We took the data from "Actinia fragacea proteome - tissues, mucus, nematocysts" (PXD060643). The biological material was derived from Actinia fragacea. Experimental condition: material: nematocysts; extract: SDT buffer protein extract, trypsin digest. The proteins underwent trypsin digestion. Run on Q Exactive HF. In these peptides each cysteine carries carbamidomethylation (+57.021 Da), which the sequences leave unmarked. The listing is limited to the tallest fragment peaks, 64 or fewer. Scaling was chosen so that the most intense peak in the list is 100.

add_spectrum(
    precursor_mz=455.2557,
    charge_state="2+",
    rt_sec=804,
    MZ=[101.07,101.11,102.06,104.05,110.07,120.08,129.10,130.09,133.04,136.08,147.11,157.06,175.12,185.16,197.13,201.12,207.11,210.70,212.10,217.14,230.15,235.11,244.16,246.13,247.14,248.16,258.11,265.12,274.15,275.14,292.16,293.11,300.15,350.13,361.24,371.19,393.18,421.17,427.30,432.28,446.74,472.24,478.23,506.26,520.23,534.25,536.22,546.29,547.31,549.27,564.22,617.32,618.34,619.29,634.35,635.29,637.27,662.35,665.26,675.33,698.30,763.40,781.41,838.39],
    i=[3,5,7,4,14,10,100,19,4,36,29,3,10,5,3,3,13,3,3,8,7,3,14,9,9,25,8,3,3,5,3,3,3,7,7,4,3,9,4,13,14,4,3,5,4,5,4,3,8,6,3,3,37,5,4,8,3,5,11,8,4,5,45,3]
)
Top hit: KYADALTK
Estimated confidence: 99%
Formula: C41H68N10O13
Error: +0.1 ppm
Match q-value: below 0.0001
Measured neutral mass: 908.497 Da
Explained peaks:
m/z 101.11: a1
m/z 129.10: y1-H2O
m/z 130.09: y1-NH3
m/z 136.08: Imm-Y
m/z 147.11: y1
m/z 207.11: internal YA-CO
m/z 230.15: y2-H2O
m/z 235.11: internal YA
m/z 248.16: y2
m/z 258.11: internal ADA
m/z 274.15: y5 2+
m/z 275.14: b5 2+
m/z 292.16: b2
m/z 300.15: internal DAL
m/z 350.13: internal YAD
m/z 361.24: y3
m/z 371.19: internal ADAL
m/z 421.17: internal YADA
m/z 432.28: y4
m/z 446.74: precursor-NH3 2+
m/z 478.23: b4
m/z 547.31: y5
m/z 549.27: b5
m/z 618.34: y6
m/z 634.35: a6
m/z 662.35: b6
m/z 763.40: b7
m/z 781.41: y7